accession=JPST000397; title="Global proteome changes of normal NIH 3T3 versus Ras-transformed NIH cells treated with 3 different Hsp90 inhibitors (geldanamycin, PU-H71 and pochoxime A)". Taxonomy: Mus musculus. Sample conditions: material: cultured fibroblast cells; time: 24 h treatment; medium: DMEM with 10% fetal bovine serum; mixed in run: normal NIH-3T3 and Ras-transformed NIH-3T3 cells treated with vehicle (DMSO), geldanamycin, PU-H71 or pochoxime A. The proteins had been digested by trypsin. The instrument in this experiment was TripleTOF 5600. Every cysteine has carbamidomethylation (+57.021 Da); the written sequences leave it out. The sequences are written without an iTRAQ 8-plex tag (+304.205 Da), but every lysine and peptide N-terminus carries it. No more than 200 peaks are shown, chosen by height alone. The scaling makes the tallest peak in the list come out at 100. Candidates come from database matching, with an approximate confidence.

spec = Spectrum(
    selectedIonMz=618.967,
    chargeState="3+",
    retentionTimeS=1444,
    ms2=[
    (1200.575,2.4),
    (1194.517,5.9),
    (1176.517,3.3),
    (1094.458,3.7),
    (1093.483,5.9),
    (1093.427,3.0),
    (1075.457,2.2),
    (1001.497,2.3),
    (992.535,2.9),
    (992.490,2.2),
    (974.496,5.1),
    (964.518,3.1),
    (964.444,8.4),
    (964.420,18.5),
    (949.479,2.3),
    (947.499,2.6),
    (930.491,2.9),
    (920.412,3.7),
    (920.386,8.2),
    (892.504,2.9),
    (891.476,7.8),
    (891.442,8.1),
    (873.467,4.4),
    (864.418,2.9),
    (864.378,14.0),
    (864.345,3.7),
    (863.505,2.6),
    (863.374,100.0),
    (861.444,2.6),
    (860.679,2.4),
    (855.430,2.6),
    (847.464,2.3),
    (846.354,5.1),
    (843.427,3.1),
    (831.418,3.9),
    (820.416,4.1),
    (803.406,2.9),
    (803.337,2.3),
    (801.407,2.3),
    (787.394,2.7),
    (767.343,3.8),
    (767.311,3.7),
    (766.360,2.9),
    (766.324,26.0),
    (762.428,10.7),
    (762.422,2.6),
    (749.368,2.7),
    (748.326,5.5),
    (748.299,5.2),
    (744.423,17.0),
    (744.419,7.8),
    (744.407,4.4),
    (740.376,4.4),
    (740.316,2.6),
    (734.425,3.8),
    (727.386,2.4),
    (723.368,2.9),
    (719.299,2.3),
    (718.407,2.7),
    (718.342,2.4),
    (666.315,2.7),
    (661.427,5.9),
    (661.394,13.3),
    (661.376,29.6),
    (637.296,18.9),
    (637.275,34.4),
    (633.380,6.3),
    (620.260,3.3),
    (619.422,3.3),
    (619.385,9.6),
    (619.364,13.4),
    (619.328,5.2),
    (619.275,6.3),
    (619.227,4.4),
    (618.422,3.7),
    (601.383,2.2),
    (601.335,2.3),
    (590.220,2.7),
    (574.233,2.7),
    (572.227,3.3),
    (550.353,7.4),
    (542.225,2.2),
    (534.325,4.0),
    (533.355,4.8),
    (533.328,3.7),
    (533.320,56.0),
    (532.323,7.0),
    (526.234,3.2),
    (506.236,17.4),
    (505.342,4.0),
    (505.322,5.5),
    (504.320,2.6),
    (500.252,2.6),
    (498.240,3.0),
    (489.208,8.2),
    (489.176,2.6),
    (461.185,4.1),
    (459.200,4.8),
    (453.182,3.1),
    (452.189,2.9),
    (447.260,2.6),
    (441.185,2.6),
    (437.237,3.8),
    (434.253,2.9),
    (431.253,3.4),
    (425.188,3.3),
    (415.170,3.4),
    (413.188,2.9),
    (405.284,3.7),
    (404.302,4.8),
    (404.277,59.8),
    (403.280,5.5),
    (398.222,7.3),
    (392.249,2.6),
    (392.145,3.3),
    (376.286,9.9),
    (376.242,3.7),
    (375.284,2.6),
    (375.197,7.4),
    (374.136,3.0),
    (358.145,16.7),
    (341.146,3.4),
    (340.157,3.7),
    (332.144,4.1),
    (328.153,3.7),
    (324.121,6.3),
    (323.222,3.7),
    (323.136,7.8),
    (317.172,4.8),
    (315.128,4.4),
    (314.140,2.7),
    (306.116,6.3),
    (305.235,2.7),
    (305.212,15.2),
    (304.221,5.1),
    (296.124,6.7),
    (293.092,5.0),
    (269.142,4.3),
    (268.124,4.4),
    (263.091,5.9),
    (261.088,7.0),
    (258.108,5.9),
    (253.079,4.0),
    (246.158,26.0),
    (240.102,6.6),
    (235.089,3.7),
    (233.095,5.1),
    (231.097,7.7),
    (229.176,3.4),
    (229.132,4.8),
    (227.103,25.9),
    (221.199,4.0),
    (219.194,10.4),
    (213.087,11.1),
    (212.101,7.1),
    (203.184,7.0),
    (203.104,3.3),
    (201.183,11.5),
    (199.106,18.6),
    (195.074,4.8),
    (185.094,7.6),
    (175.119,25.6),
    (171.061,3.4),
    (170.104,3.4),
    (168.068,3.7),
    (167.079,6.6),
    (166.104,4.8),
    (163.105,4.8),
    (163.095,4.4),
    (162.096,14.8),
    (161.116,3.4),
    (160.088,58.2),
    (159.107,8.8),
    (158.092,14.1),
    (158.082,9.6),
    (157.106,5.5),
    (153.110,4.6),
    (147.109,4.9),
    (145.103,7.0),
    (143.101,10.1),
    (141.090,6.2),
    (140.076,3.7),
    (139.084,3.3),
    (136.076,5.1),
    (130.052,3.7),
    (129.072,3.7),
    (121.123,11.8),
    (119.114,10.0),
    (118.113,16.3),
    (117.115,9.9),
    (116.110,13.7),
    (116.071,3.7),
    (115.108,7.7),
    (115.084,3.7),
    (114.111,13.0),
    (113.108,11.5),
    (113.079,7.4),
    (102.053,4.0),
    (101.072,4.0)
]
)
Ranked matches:
- VEQTETPEMMEAR (confident, 99%)
Elemental formula: C69[13C]7H127N20[15N]O28S2
Calculated monoisotopic mass: 1853.8806 Da
Intensity explained: 51%
Backbone bonds with an ion: 12 of 12
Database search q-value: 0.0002
Protein match: DNA mismatch repair protein Msh6 (Msh6, P54276)
Protein positions: 482-494
Peak annotations: immonium Q at 101.07 | reporter ion at 113.11 | reporter ion at 114.11 | reporter ion at 115.11 | reporter ion at 116.11 | reporter ion at 117.12 | reporter ion at 118.11 | reporter ion at 119.11 | y1-H2O at 157.11 | y1-NH3 at 158.09 | y1 at 175.12 | int. TP at 199.11 | int. TE-CO at 203.10 | int. TE-H2O at 213.09 | int. PE at 227.10 | y2-NH3 at 229.13 | int. TE at 231.10 | int. EM-CO at 233.10 | y2 at 246.16 | int. EQ at 258.11 | int. EM at 261.09 | intact tag at 305.21 | int. TET at 332.14 | int. PEM at 358.15 | y3 at 375.20 | a1 at 376.29 | b1 at 404.28 | b1 iso1 at 405.28 | y4-NH3 at 489.21 | a2 at 505.32 | y4 at 506.24 | b2 at 533.32 | b2 iso1 at 534.33 | a3 at 633.38 | y5 at 637.28 | b3 at 661.38 | b4-H2O at 744.42 | y6-H2O at 748.30 | b4 at 762.43 | y6 at 766.32 | y7-NH3 at 846.35 | y7 at 863.37 | y7 iso1 at 864.38 | b5-H2O at 873.47 | b5 at 891.48 | y8 at 964.42 | a6 at 964.52 | b6-H2O at 974.50 | b6 at 992.54 | y9-H2O at 1075.46 | y9 at 1093.48 | y10-H2O at 1176.52 | y10 at 1194.52